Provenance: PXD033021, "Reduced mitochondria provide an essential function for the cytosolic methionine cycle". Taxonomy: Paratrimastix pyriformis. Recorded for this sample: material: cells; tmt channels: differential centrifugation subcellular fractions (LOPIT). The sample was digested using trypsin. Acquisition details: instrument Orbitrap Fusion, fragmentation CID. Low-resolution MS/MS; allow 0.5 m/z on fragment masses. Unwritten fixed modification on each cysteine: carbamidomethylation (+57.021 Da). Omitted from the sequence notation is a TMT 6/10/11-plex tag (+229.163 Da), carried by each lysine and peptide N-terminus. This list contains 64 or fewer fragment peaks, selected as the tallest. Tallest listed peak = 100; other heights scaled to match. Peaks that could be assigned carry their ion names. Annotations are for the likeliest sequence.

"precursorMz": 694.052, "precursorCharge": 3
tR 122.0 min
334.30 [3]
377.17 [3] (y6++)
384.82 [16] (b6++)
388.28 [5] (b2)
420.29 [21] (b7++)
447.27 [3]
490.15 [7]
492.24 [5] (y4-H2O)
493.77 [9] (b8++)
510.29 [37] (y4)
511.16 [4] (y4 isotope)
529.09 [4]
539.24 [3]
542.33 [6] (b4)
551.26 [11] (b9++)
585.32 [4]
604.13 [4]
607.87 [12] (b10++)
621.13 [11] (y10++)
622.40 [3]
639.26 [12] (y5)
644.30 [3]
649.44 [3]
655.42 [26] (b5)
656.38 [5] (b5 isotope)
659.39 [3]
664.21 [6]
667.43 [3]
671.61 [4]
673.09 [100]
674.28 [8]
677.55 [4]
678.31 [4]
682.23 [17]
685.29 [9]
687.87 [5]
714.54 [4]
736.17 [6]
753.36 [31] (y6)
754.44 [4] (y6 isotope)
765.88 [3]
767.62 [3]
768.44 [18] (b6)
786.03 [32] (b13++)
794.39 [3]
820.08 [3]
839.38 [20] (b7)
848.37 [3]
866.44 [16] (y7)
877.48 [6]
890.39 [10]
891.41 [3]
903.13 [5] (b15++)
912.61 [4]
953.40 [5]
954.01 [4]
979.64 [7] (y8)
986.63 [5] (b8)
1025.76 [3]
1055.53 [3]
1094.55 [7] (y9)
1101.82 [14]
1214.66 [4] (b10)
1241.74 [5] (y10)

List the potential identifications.
GTPGLLAFDLINEPHTR
Match probability: 99%

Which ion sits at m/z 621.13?
That peak, m/z 621.13, is y10++: the last 10 residues (FDLINEPHTR), charge 2+.

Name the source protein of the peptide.
Glycoside hydrolase family 5 domain-containing protein (PAPYR_4874, A0ABQ8URF9), residues 202 to 218.

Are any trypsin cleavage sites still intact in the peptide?
No site was missed.

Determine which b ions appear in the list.
b2, b4, b5, b6, b7, b8, b9, b10, b13 and b15.